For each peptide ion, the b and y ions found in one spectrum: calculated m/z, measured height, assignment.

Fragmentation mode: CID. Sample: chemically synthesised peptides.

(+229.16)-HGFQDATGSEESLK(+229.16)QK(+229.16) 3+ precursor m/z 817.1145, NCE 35
350.192;62 [b4(2+)],
367.229;208 [b1],
376.276;271 [y1],
407.706;42 [b5(2+)],
424.251;62 [b2],
431.300;62 [y3(2+)],
443.224;42 [b6(2+)],
487.842;104 [y4(2+)],
504.334;271 [y2],
522.259;42 [b8(2+)],
531.358;458 [y5(2+)],
565.775;21 [b9(2+)],
571.319;146 [b3],
595.879;375 [y6(2+)],
630.296;62 [b10(2+)],
660.400;104 [y7(2+)],
694.818;104 [b11(2+)],
699.378;271 [b4],
703.916;104 [y8(2+)],
732.427;271 [y9(2+)],
738.334;104 [b12(2+)],
782.951;62 [y10(2+)],
794.876;167 [b13(2+)],
861.592;167 [y3],
875.983;208 [y12(2+)],
885.442;104 [b6],
940.012;229 [y13(2+)],
973.505;312 [b14(2+)],
974.676;229 [y4],
986.489;83 [b7],
1013.547;208 [y14(2+)],
1037.534;354 [b15(2+)],
1042.057;1000 [y15(2+)],
1043.511;396 [b8],
1061.708;104 [y5],
1130.543;188 [b9],
1190.751;83 [y6],
1259.585;125 [b10],
1319.793;21 [y7],
1388.628;62 [b11],
1406.826;42 [y8],
1463.847;83 [y9],
1475.660;104 [b12]

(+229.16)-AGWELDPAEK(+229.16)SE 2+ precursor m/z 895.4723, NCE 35
301.207;44 [b1],
358.229;44 [b2],
544.308;67 [b3],
592.350;222 [y3],
673.351;289 [b4],
721.393;44 [y4],
778.430;200 [b10(2+)],
786.435;289 [b5],
792.430;89 [y5],
821.946;156 [b11(2+)],
889.483;733 [y6],
901.462;1000 [b6],
998.514;22 [b7],
1004.510;133 [y7],
1069.552;44 [b8],
1117.594;111 [y8],
1198.594;89 [b9],
1246.636;44 [y9],
1432.716;22 [y10],
1489.737;67 [y11]

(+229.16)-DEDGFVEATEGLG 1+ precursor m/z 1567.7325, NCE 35
474.240;40 [b2],
589.267;640 [b3],
646.288;150 [b4],
775.383;30 [y8],
793.357;580 [b5],
892.425;590 [b6],
1021.468;900 [b7],
1092.505;750 [b8],
1193.552;320 [b9],
1223.543;20 [y12],
1322.595;730 [b10],
1379.616;670 [b11],
1492.700;1000 [b12]

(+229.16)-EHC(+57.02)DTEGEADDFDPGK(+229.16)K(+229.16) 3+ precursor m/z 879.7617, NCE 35
359.213;20 [b1],
376.276;30 [y1],
444.308;1000 [y4(2+)],
496.272;20 [b2],
501.821;10 [y5(2+)],
575.355;120 [y6(2+)],
594.245;10 [b8(2+)],
629.764;10 [b9(2+)],
632.869;80 [y7(2+)],
656.302;10 [b3],
687.277;20 [b10(2+)],
690.382;10 [y8(2+)],
725.901;40 [y9(2+)],
733.534;50 [y2],
744.791;20 [b11(2+)],
771.329;90 [b4],
790.555;10 [y3],
818.933;50 [y11(2+)],
887.608;110 [y4],
933.978;80 [y13(2+)],
1001.420;40 [b6],
1002.635;20 [y5],
1071.507;20 [y15(2+)],
1131.505;20 [b16(2+)],
1140.036;40 [y16(2+)],
1187.484;30 [b8],
1373.548;50 [b10],
1488.575;60 [b11],
1750.670;250 [b13]

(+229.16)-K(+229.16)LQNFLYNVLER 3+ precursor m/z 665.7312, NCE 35
294.218;150 [b1(2+)],
304.162;30 [y2],
350.760;180 [b2(2+)],
414.789;420 [b3(2+)],
417.246;90 [y3],
453.756;20 [y7(2+)],
471.810;650 [b4(2+)],
516.314;90 [y4],
527.290;60 [y8(2+)],
545.345;1000 [b5(2+)],
584.311;60 [y9(2+)],
587.428;300 [b1],
601.887;700 [b6(2+)],
630.357;400 [y5],
648.341;110 [y10(2+)],
683.418;550 [b7(2+)],
700.512;80 [b2],
704.883;30 [y11(2+)],
740.440;820 [b8(2+)],
789.974;590 [b9(2+)],
793.420;520 [y6],
828.571;70 [b3],
846.516;320 [b10(2+)],
906.504;330 [y7],
911.037;850 [b11(2+)],
942.614;50 [b4],
1053.573;180 [y8],
1089.682;20 [b5],
1167.616;180 [y9],
1202.766;40 [b6],
1295.674;60 [y10],
1365.829;10 [b7],
1408.758;60 [y11]